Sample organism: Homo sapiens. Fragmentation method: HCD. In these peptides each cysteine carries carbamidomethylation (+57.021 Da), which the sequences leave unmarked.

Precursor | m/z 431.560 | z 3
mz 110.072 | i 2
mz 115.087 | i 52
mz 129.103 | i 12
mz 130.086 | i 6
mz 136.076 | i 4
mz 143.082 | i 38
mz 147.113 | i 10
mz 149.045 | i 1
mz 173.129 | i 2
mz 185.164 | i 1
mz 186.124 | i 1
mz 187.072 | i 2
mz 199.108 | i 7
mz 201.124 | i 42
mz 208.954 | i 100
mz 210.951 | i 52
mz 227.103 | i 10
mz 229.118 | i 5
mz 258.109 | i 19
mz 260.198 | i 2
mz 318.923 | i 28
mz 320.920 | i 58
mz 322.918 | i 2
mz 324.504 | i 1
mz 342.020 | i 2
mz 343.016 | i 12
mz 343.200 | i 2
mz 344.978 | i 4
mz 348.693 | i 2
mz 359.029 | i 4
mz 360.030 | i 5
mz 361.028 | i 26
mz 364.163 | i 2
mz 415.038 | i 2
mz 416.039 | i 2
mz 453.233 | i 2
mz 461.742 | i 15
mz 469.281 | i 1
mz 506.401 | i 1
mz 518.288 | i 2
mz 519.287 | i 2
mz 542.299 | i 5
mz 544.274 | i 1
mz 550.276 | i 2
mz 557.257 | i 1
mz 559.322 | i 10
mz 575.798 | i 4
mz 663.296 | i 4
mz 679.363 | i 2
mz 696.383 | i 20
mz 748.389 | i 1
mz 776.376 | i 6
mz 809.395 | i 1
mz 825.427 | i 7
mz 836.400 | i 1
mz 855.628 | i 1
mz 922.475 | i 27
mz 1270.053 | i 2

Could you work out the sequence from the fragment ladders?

The precursor at m/z 431.560 with charge 3+ has a neutral mass of 1291.658 Da.

y ladder (C-terminus first), start = water + proton (19.018):
y1 147.113: +128.095 = K
y2 260.198: +113.085 = L/I
y? 559.322: +299.124 = a gap, not read here
y? 696.383: +137.061 = H
y? 825.427: +129.044 = E
y? 922.475: +97.048 = P
Whole peptide (MH+) minus the last y ion: 370.19 = a gap, not read here

From the N-terminus, the b series, with one proton (1.007) as its origin:
b2 143.082: +142.075 = perhaps A + A
b3 258.109: +115.027 = D

Given the precursor mass, the b ion at 258.109 and the y ion at 922.475 break bonds that are 113.09 apart: L/I

Combined: (142.075 Da)DLPEH(299.124 Da)LK. These steps give only the mass of each gap. Read L as L or I.

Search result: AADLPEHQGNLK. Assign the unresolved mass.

- AA: calculated 142.074, observed 142.075
- QGN: calculated 299.123, observed 299.124
Its calculated mass is 1291.652 Da, and the precursor gives 1291.658.

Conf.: 99%
Assigned peaks: y1 +K 147.113; y2 +L 260.198; y5 +QGN 559.322; y6 +H 696.383; y6^2 348.693; y7 +E 825.427; y8 +P 922.475; y8^2 461.742; y9^2 +L 518.288; y10^2 +D 575.798; b2 +AA 143.082; b3 +D 258.109; y1-18 129.103; y1-17 130.086; y5-17 542.299; y8-17^2 453.233; a2 115.087; internal PEH 364.163; immonium H 110.072